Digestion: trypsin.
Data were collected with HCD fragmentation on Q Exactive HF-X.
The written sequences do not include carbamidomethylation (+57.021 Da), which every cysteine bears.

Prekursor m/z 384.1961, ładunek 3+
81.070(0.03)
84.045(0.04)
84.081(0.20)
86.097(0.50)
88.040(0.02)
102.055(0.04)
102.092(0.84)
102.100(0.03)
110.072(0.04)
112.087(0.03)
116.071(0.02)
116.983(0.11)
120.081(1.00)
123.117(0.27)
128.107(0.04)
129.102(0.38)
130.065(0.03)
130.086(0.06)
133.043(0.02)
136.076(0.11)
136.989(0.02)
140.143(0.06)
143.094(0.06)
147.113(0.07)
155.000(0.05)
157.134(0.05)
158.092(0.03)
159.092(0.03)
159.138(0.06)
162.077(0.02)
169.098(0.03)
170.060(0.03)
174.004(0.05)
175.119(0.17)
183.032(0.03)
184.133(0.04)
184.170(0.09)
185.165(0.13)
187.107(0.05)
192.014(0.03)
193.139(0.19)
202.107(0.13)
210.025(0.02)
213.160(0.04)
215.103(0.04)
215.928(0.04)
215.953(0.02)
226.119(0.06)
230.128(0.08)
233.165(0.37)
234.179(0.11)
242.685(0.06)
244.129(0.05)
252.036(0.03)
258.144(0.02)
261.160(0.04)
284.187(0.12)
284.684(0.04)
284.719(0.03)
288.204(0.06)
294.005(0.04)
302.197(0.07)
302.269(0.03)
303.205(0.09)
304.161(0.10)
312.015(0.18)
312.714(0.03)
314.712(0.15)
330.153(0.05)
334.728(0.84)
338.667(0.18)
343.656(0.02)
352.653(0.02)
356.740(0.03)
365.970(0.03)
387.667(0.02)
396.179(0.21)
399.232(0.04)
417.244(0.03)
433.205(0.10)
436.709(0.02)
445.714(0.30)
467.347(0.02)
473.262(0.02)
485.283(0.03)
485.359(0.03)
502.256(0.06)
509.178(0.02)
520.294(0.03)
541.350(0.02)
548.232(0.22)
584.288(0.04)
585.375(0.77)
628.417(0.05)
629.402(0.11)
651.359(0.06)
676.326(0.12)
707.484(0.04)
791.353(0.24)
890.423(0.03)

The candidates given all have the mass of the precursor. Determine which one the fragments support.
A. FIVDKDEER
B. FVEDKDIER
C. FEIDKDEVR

Option A: FIVDKDEER.

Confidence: confident, 99%
Ions assigned:
- imm F, 120.081
- imm L/I, 86.097
- a2, 233.165
- y7++, 445.714
- y6, 791.353
- y4, 548.232
- y6++, 396.179
- imm K-NH3, 84.081
- y5++, 338.667
- y1, 175.119
- y5, 676.326
- y2, 304.161
- y3, 433.205
- y8++, 502.256
- y5-NH3++, 330.153
- imm E, 102.055
- imm E-H2O, 84.045
- b2, 261.160
- y1-NH3, 158.092
- y7, 890.423
- imm R-NH3, 112.087
- imm D, 88.040
- y7-H2O++, 436.709
- y6-NH3++, 387.667